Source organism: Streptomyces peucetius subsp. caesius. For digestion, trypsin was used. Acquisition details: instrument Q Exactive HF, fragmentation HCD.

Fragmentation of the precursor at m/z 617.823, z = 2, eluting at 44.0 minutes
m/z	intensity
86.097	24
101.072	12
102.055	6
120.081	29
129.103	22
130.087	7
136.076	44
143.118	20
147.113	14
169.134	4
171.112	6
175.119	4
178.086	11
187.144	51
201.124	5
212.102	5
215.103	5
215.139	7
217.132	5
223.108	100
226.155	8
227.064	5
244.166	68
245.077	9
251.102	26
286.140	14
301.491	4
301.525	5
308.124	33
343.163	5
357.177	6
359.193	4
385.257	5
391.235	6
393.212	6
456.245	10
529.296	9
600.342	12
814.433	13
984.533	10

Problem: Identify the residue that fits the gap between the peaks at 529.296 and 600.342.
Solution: Subtraction gives 71.046, which matches the residue mass of alanine (A) (71.037).

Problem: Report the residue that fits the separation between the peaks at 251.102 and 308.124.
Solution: The peaks are 57.022 apart, matching glycine (G) with residue mass 57.021.

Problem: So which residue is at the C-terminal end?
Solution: K (lysine).

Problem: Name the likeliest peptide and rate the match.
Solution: SYGIDVAGIDPK
P(correct): 0.99
Other candidates: none close

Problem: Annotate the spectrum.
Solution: 147.113 -> y1 | 244.166 -> y2 | 359.193 -> y3 | 529.296 -> y5 | 600.342 -> y6 | 814.433 -> y8 | 984.533 -> y10 | 251.102 -> b2 | 308.124 -> b3 | 129.103 -> y1-H2O | 130.087 -> y1-NH3 | 226.155 -> y2-H2O | 223.108 -> a2 | 143.118 -> internal GI-CO | 171.112 -> internal GI | 215.103 -> internal DV | 286.140 -> internal GID | 343.163 -> internal DVAG | 357.177 -> internal AGID | 86.097 -> imm. L/I | 136.076 -> imm. Y

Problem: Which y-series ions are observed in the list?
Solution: y1, y2, y3, y5, y6, y8 and y10.